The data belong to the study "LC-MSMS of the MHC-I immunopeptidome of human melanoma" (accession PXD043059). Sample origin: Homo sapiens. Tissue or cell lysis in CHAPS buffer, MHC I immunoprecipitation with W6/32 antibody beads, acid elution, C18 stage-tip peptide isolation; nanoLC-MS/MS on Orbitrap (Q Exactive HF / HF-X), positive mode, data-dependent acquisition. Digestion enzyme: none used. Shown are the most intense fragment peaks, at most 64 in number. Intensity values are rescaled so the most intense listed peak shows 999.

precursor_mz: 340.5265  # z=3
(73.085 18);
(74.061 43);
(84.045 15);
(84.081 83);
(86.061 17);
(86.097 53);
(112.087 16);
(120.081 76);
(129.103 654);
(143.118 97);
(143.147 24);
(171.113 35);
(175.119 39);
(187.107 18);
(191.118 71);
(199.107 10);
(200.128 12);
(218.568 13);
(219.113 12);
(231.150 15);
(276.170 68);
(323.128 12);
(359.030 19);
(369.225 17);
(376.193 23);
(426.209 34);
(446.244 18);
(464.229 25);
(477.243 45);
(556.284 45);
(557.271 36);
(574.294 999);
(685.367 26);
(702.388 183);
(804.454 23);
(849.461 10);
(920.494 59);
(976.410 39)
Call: VAFKPTSNR (confidence 0.99)
PTMs: none; Formula: C45H74N14O13; Monoisotopic mass: 1018.5560 Da; Cleavages seen: 7 of 8; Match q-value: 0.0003; From protein: Epidermal growth factor receptor kinase substrate 8 (EPS8, Q12929)
Ion assignments: 574.294 = y5; 702.388 = y6; 143.118 = a2; 84.081 = immonium K-NH3; 120.081 = immonium F; 191.118 = int AF-CO; 276.170 = int FK; 920.494 = y8; 556.284 = y5-H2O; 477.243 = y4; 74.061 = immonium T; 175.119 = y1; 557.271 = y5-NH3; 171.113 = b2; 685.367 = y6-NH3; 376.193 = y3; 112.087 = immonium R-NH3; 219.113 = int AF; 849.461 = y7; 199.107 = int PT